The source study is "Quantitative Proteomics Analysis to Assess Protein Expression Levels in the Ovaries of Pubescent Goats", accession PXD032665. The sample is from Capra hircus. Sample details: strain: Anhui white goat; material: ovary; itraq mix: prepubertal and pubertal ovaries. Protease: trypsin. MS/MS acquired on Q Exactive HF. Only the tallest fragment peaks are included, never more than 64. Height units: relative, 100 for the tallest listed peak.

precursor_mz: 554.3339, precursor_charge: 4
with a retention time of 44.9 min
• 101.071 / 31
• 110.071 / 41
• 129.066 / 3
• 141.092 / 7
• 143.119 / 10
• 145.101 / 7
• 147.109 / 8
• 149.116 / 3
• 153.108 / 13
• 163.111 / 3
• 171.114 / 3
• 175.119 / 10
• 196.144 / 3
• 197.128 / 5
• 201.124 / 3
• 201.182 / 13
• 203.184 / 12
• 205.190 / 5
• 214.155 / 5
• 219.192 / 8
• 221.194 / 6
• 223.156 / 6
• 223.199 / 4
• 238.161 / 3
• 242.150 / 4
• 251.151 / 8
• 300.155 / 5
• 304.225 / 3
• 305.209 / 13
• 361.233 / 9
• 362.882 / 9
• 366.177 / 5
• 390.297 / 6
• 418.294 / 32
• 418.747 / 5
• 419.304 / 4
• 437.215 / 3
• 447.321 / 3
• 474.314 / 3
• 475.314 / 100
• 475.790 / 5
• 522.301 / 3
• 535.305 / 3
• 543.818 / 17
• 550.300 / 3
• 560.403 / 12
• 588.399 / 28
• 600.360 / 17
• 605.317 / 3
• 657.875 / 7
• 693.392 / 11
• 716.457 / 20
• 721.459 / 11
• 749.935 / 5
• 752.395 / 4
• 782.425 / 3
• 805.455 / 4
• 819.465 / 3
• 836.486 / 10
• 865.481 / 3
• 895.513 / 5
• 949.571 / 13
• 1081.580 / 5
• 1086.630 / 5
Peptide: [+304.2054]-LGIQLADLHLDNK[+304.2054]R (confidence 99%)
Modifications: an iTRAQ 8-plex tag on the N-terminus and an iTRAQ 8-plex tag on K13
Elemental formula: C84[13C]14H168N28[15N]2O27
Bonds covered: 12 of 13
Fragment matches: 475.314: b2 | 110.071: immonium H | 418.294: b1 | 101.071: immonium Q | 588.399: b3 | 716.457: b4 | 543.818: y6^2+ | 600.360: y7^2+ | 949.571: y5 | 560.403: a3 | 721.459: y3 | 693.392: y9^2+ | 175.119: y1 | 143.119: int(GI-CO) | 836.486: y4 | 361.233: y3^2+ | 362.882: y6^3+ | 251.151: int(LH) | 657.875: y8^2+ | 223.156: int(LH-CO) | 390.297: a1 | 1086.630: y6 | 418.747: y4^2+ | 300.155: int(LAD) | 366.177: int(DLH) | 214.155: int(IQ-CO) | 749.935: y10^2+ | 242.150: int(IQ) | 805.455: y11-NH3^2+ | 437.215: int(ADLH) | 447.321: a2 | 819.465: y4-NH3 | 171.114: int(GI) | 535.305: y6-NH3^2+